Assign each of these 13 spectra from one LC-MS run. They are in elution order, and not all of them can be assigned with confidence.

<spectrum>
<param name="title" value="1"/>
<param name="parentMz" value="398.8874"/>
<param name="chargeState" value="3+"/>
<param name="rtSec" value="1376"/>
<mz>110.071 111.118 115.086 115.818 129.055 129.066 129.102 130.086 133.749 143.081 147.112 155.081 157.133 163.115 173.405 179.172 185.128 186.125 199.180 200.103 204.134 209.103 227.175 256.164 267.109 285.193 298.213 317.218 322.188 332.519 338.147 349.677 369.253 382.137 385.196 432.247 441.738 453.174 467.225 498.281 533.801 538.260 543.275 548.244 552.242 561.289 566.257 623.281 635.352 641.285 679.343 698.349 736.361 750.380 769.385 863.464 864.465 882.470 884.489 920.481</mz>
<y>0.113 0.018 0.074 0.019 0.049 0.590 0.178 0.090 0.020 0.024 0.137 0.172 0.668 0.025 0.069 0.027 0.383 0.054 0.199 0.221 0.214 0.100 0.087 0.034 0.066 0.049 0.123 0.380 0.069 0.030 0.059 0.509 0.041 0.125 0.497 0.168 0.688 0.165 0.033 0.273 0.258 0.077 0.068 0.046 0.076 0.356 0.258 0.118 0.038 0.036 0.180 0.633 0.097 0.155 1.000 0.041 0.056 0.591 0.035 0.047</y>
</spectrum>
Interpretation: GAAIIAHEDLGK
Posterior probability: 99%
Modifications: none
Observed mass: 1193.640 Da
Fragment annotation: 147.112 -> y1, 204.134 -> y2, 317.218 -> y3, 432.247 -> y4, 561.289 -> y5, 698.349 -> y6, 349.677 -> y6(2+), 769.385 -> y7, 385.196 -> y7(2+), 882.470 -> y8, 441.738 -> y8(2+), 498.281 -> y9(2+), 533.801 -> y10(2+), 129.066 -> b2, 200.103 -> b3, 129.102 -> y1-H2O, 130.086 -> y1-NH3, 186.125 -> y2-H2O, 543.275 -> y5-H2O, 864.465 -> y8-H2O, 115.086 -> AA-CO internal, 143.081 -> AA internal, 157.133 -> AI-CO internal, 185.128 -> AI internal, 199.180 -> II-CO internal, 209.103 -> AH internal, 227.175 -> II internal, 256.164 -> AAI internal, 267.109 -> HE internal, 298.213 -> AII internal, 322.188 -> IAH internal, 338.147 -> AHE internal, 369.253 -> AAII internal, 382.137 -> HED internal, 453.174 -> AHED internal, 110.071 -> imm H

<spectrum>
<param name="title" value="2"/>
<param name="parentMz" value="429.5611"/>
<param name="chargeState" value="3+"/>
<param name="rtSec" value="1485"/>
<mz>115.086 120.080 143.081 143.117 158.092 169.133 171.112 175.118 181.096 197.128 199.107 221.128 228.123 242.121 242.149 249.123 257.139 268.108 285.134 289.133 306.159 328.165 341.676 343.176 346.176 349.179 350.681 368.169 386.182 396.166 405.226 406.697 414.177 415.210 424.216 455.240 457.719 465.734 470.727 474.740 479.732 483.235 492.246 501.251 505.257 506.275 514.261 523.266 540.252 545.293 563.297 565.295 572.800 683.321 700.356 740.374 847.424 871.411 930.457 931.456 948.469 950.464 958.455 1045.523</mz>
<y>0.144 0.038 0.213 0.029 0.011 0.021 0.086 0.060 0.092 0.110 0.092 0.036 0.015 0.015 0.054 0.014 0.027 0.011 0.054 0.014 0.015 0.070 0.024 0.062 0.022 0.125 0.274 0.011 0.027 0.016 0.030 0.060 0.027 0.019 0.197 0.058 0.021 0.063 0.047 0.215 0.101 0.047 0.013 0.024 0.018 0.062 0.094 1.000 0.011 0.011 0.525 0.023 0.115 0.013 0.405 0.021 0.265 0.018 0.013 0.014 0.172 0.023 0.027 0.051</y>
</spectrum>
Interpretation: AAVPTFHGTVMR
Posterior probability: 99%
Modifications: none
Observed mass: 1285.661 Da
Fragment annotation: 175.118 -> y1, 306.159 -> y2, 405.226 -> y3, 506.275 -> y4, 563.297 -> y5, 700.356 -> y6, 350.681 -> y6(2+), 847.424 -> y7, 424.216 -> y7(2+), 948.469 -> y8, 474.740 -> y8(2+), 1045.523 -> y9, 523.266 -> y9(2+), 349.179 -> y9(3+), 572.800 -> y10(2+), 143.081 -> b2, 242.149 -> b3, 158.092 -> y1-NH3, 289.133 -> y2-NH3, 341.676 -> y6-H2O(2+), 415.210 -> y7-H2O(2+), 930.457 -> y8-H2O, 465.734 -> y8-H2O(2+), 514.261 -> y9-H2O(2+), 115.086 -> a2, 143.117 -> AV-CO internal, 169.133 -> VP-CO internal, 171.112 -> AV internal, 181.096 -> PT-H2O internal, 197.128 -> VP internal, 199.107 -> PT internal, 221.128 -> TF-CO internal, 249.123 -> TF internal, 257.139 -> FH-CO internal, 285.134 -> FH internal, 328.165 -> PTF-H2O internal, 346.176 -> PTF internal, 368.169 -> TFH-H2O internal, 386.182 -> TFH internal, 483.235 -> PTFH internal, 540.252 -> PTFHG internal, 120.080 -> imm F, 931.456 -> y8-H2O+i

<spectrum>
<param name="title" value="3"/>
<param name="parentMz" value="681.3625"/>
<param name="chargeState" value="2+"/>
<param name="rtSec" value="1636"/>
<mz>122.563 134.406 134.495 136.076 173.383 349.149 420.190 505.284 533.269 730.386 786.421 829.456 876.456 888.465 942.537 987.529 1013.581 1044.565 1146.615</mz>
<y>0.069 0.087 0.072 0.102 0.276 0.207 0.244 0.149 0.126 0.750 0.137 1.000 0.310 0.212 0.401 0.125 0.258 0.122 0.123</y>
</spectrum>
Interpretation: YGQAIVGGAEAAVR
Posterior probability: 90%
Modifications: none
Observed mass: 1360.710 Da
Fragment annotation: 730.386 -> y8, 829.456 -> y9, 942.537 -> y10, 1013.581 -> y11, 349.149 -> b3, 420.190 -> b4, 533.269 -> b5, 136.076 -> imm Y

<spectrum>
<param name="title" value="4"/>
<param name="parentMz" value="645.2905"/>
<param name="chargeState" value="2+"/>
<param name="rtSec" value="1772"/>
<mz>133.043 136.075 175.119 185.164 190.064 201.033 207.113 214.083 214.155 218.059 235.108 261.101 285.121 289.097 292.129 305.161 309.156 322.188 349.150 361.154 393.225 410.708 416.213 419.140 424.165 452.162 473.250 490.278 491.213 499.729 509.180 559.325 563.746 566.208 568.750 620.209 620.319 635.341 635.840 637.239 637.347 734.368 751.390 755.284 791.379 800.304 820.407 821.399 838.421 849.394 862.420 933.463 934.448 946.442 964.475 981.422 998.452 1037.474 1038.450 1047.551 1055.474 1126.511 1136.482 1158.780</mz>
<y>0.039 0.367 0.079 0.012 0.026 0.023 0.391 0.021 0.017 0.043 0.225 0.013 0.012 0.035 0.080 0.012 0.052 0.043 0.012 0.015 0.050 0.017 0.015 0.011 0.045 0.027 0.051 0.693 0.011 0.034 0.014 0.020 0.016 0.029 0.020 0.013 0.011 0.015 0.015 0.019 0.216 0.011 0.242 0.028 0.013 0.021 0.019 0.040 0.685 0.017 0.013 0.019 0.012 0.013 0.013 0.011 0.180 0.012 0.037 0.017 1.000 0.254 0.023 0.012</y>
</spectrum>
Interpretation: YAGC[+57.0215]SNFPAFR
Posterior probability: 99%
Modifications: carbamidomethylation on C4
Observed mass: 1288.566 Da
Fragment annotation: 175.119 -> y1, 322.188 -> y2, 393.225 -> y3, 490.278 -> y4, 637.347 -> y5, 751.390 -> y6, 838.421 -> y7, 998.452 -> y8, 499.729 -> y8(2+), 1055.474 -> y9, 1126.511 -> y10, 235.108 -> b2, 292.129 -> b3, 452.162 -> b4, 800.304 -> b7, 305.161 -> y2-NH3, 473.250 -> y4-NH3, 620.319 -> y5-NH3, 734.368 -> y6-NH3, 820.407 -> y7-H2O, 821.399 -> y7-NH3, 410.708 -> y7-H2O(2+), 981.422 -> y8-NH3, 491.213 -> y8-NH3(2+), 1038.450 -> y9-NH3, 207.113 -> a2, 424.165 -> a4, 190.064 -> GC[+57.0215]-CO internal, 218.059 -> GC[+57.0215] internal, 289.097 -> AGC[+57.0215] internal, 349.150 -> SNF internal, 509.180 -> C[+57.0215]SNF internal, 133.043 -> imm C(cam), 136.075 -> imm Y

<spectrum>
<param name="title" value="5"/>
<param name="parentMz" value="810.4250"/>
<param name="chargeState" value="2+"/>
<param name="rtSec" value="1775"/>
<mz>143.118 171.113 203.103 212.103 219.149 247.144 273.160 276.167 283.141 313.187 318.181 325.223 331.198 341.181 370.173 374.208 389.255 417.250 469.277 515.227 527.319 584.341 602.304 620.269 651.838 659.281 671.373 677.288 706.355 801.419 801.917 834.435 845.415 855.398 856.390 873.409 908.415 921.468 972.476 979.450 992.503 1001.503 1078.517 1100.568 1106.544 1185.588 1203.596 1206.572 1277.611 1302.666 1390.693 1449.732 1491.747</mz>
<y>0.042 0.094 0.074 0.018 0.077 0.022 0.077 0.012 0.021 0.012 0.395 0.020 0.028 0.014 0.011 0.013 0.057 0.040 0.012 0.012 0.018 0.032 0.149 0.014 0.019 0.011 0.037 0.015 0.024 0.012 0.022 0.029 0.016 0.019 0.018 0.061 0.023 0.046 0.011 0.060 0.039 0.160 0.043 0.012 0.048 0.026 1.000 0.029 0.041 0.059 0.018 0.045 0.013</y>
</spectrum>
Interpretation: KTIAQVASDMGIETR
Posterior probability: 90%
Modifications: none
Observed mass: 1618.835 Da
Fragment annotation: 276.167 -> y2, 706.355 -> y6, 908.415 -> y8, 979.450 -> y9, 1078.517 -> y10, 1206.572 -> y11, 1277.611 -> y12, 1390.693 -> y13, 1491.747 -> y14, 325.223 -> b3-H2O, 801.419 -> parent-H2O(2+), 801.917 -> parent-NH3(2+)

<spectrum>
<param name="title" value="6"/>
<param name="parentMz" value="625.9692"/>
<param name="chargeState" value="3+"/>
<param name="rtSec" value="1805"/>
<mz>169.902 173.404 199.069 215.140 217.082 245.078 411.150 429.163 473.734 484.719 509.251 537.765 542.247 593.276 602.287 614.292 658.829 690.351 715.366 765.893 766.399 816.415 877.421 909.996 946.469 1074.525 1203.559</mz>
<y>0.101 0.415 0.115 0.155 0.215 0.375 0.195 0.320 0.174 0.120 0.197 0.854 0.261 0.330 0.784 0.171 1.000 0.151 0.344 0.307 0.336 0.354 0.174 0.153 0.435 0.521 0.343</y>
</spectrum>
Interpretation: DETTIIEGAGDDADIKGR
Posterior probability: 90%
Modifications: none
Observed mass: 1874.886 Da
Fragment annotation: 946.469 -> y9, 473.734 -> y9(2+), 509.251 -> y10(2+), 1074.525 -> y11, 537.765 -> y11(2+), 1203.559 -> y12, 602.287 -> y12(2+), 658.829 -> y13(2+), 715.366 -> y14(2+), 765.893 -> y15(2+), 816.415 -> y16(2+), 245.078 -> b2, 593.276 -> y12-H2O(2+), 429.163 -> b4-H2O, 542.247 -> b5-H2O, 217.082 -> a2, 215.140 -> TI internal, 766.399 -> y15(2+)+i

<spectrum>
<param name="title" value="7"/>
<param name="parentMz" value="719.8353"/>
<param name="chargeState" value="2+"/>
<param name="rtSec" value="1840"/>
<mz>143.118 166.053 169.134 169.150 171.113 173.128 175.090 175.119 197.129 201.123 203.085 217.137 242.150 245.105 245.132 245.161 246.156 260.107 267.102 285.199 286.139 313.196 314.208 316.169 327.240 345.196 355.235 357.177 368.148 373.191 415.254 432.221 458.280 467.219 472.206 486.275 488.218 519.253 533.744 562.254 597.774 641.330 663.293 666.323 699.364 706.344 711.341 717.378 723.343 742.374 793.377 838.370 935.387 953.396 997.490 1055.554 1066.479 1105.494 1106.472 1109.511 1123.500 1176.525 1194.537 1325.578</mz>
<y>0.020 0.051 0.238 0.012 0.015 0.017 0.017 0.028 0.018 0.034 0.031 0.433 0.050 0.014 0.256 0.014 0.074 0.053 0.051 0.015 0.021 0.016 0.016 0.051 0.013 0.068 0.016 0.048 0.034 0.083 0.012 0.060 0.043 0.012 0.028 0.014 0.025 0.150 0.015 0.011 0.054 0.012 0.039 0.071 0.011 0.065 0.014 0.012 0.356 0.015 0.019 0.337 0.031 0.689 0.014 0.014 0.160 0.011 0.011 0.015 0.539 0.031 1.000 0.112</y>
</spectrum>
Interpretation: IMAGLDDGFSGEAR
Posterior probability: 99%
Modifications: none
Observed mass: 1437.656 Da
Fragment annotation: 175.119 -> y1, 246.156 -> y2, 432.221 -> y4, 519.253 -> y5, 666.323 -> y6, 723.343 -> y7, 838.370 -> y8, 953.396 -> y9, 1066.479 -> y10, 533.744 -> y10(2+), 1123.500 -> y11, 562.254 -> y11(2+), 1194.537 -> y12, 597.774 -> y12(2+), 1325.578 -> y13, 663.293 -> y13(2+), 245.132 -> b2, 316.169 -> b3, 373.191 -> b4, 486.275 -> b5, 935.387 -> y9-H2O, 1105.494 -> y11-H2O, 1106.472 -> y11-NH3, 1176.525 -> y12-H2O, 217.137 -> a2, 345.196 -> a4, 458.280 -> a5, 143.118 -> GL-CO internal, 171.113 -> GL internal, 175.090 -> MA-CO internal, 203.085 -> MA internal, 242.150 -> AGL internal, 260.107 -> MAG internal, 286.139 -> GLD internal, 357.177 -> AGLD internal

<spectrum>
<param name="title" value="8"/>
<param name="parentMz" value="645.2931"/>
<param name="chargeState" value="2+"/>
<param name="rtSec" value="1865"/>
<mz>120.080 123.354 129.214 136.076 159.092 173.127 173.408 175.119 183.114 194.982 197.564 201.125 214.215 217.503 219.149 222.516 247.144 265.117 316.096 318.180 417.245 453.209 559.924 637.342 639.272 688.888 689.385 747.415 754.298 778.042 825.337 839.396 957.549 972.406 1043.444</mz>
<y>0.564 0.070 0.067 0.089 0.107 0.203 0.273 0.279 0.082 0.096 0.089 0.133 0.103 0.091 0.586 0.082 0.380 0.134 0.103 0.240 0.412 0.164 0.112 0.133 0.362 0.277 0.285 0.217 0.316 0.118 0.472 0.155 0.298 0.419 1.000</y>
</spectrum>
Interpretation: FVAFADADYDR
Posterior probability: 99%
Modifications: none
Observed mass: 1288.572 Da
Fragment annotation: 175.119 -> y1, 453.209 -> y3, 639.272 -> y5, 754.298 -> y6, 825.337 -> y7, 972.406 -> y8, 1043.444 -> y9, 247.144 -> b2, 318.180 -> b3, 219.149 -> a2, 120.080 -> imm F, 136.076 -> imm Y

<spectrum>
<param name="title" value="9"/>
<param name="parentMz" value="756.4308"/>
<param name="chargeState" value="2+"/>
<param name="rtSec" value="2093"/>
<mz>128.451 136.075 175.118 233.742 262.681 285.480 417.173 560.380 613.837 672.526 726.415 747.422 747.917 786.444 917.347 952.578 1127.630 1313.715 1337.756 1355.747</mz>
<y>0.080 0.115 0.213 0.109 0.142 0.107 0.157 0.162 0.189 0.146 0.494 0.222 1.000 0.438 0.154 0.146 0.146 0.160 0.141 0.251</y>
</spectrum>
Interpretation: RVEIIDLLAQGER
Posterior probability: 90%
Modifications: none
Observed mass: 1510.847 Da
Fragment annotation: 175.118 -> y1, 786.444 -> y7, 1127.630 -> y10, 1355.747 -> y12, 726.415 -> b6, 952.578 -> b8, 747.422 -> parent-H2O(2+), 747.917 -> parent-NH3(2+)

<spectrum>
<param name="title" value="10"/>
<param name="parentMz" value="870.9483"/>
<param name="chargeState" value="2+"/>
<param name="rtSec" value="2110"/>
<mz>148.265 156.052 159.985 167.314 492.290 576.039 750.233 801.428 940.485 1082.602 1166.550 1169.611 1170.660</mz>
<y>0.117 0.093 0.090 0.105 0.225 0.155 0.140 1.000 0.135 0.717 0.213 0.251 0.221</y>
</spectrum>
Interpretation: LNTNESPLAPPDGFLR
Posterior probability: 90%
Modifications: none
Observed mass: 1739.882 Da
Fragment annotation: 492.290 -> y4, 801.428 -> y7, 1082.602 -> y10, 1169.611 -> y11, 940.485 -> b9

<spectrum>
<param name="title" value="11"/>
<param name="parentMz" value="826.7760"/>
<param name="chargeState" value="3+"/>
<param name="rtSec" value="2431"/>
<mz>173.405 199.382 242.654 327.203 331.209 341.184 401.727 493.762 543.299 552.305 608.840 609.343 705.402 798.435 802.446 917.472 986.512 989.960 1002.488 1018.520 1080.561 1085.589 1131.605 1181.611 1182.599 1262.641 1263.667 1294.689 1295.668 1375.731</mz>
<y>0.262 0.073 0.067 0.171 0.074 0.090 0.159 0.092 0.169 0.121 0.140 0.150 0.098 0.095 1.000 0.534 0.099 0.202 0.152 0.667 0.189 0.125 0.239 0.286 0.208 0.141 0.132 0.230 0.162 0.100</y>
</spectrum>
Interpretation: VVQVTSTTSTVLMLTDPSSTVGVR
Posterior probability: 90%
Modifications: none
Observed mass: 2477.306 Da
Fragment annotation: 331.209 -> y3, 802.446 -> y8, 401.727 -> y8(2+), 917.472 -> y9, 1018.520 -> y10, 1131.605 -> y11, 1262.641 -> y12, 1375.731 -> y13, 327.203 -> b3, 1181.611 -> y23-NH3(2+), 798.435 -> b8-H2O, 986.512 -> b10-H2O, 1085.589 -> b11-H2O

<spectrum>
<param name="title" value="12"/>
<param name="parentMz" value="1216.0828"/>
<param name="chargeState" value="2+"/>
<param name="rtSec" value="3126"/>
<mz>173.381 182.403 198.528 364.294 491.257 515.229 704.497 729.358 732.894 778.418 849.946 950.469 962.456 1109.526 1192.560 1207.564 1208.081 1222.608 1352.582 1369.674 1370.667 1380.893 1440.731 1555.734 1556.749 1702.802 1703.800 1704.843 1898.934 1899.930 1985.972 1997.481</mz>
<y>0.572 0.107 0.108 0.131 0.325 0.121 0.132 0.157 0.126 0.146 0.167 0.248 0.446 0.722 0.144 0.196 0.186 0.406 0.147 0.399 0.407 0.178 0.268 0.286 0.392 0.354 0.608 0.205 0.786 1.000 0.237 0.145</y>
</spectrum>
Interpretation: TGVGMSPVFDAFLFNDEITQSR
Posterior probability: 90%
Modifications: none
Observed mass: 2430.151 Da
Fragment annotation: 491.257 -> y4, 962.456 -> y8, 1109.526 -> y9, 1222.608 -> y10, 1369.674 -> y11, 1440.731 -> y12, 1555.734 -> y13, 1702.802 -> y14, 1898.934 -> y16, 1985.972 -> y17, 729.358 -> b8, 515.229 -> b6-H2O, 1207.564 -> parent-NH3(2+), 1370.667 -> y11+i, 1556.749 -> y13+i, 1703.800 -> y14+i, 1899.930 -> y16+i

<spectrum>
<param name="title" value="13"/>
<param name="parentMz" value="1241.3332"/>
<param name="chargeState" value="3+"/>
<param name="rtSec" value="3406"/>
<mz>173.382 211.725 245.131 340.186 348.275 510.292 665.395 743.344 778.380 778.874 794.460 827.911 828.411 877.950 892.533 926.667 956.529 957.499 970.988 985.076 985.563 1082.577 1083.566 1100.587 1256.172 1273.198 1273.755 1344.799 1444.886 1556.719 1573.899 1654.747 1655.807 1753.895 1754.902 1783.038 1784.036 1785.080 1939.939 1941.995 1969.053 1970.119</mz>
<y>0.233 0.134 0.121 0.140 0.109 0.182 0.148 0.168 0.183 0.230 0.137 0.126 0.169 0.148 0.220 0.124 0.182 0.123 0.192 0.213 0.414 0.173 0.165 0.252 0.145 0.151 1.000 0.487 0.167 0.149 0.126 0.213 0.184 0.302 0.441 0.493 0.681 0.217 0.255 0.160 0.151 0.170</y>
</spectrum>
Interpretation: VPAVVAQQYGSPDGDAVVWPLEVAPFVVSIVGVGATK
Posterior probability: 60%
Observed mass: 3720.978 Da
Fragment annotation: 1273.755 -> y13, 1344.799 -> y14, 1783.038 -> y18, 985.076 -> y19(2+), 665.395 -> b7, 956.529 -> b9, 1100.587 -> b11, 1753.895 -> b18, 1939.939 -> b19, 1754.902 -> y35-NH3(2+), 1082.577 -> b11-H2O, 1083.566 -> b11-NH3, 245.131 -> PF internal, 510.292 -> PLEVA internal, 1784.036 -> y18+i

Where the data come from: Species sampled: Ferrimicrobium acidiphilum DSM 19497. Recorded for this sample: strain: DSM 19497; material: cells. For digestion, trypsin was used. The peptide ions were fragmented by HCD; the mass spectrometer was Orbitrap Fusion.